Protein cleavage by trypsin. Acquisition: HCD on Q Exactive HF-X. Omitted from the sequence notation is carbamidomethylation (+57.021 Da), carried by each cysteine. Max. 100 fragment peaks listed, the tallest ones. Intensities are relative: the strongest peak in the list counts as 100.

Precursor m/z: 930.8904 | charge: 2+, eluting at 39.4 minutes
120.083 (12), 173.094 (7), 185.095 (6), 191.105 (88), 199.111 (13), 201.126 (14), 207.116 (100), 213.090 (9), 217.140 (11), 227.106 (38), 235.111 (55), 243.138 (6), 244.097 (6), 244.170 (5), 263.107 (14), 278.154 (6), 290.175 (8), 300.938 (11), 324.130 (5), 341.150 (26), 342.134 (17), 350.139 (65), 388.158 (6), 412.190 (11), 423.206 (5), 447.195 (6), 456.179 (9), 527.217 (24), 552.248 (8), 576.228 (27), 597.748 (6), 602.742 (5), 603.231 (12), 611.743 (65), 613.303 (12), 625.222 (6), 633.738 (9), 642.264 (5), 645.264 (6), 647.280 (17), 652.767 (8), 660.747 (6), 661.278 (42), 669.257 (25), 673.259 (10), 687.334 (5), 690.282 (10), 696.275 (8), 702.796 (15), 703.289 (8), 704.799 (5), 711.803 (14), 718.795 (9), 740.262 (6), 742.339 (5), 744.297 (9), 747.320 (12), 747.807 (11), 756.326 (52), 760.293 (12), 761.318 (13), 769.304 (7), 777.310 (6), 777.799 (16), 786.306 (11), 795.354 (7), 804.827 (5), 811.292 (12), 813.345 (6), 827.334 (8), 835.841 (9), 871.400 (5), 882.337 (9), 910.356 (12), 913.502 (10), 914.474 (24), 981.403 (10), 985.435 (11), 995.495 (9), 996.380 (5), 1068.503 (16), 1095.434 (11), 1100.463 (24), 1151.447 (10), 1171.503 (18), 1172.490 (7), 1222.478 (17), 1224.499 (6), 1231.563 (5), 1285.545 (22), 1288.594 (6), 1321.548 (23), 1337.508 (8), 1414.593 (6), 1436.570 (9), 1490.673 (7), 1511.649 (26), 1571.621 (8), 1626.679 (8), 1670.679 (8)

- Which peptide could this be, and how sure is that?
  #1 SFDPENADNEEHDAVTA [99%]

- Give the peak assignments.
  120.08 imm. F | 173.09 y2-H2O | 185.10 int. DP-CO | 191.11 y2 | 199.11 int. PE-CO | 201.13 int. VT | 207.12 a2 | 213.09 int. DP | 227.11 int. PE | 235.11 b2 | 244.10 int. EN | 263.11 int. FD | 290.18 y3 | 341.15 int. PEN | 342.13 int. DPE | 350.14 b3 | 412.19 int. PENA | 423.21 int. HDAV | 447.20 b4 | 456.18 int. DPEN | 527.22 int. PENAD | 613.30 y6 | 673.26 b6-NH3 | 690.28 b6 | 744.30 b7-NH3 | 747.32 y14-H2O++ | 747.81 y14-NH3++ | 756.33 y14++ | 761.32 b7 | 777.31 b14-H2O++ | 777.80 b14-NH3++ | 786.31 b14++ | 804.83 y15-H2O++ | 827.33 b15-NH3++ | 835.84 b15++ | 871.40 y8 | 985.44 y9 | 1100.46 y10 | 1171.50 y11 | 1285.55 y12 | 1414.59 y13 | 1511.65 y14 | 1571.62 b14 | 1626.68 y15 | 1670.68 b15

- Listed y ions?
  y2, y3, y6, y8, y9, y10, y11, y12, y13, y14 and y15.

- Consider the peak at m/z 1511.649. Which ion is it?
  The ion observed at m/z 1511.649 is y14. It represents the last 14 residues (PENADNEEHDAVTA), charge 1+.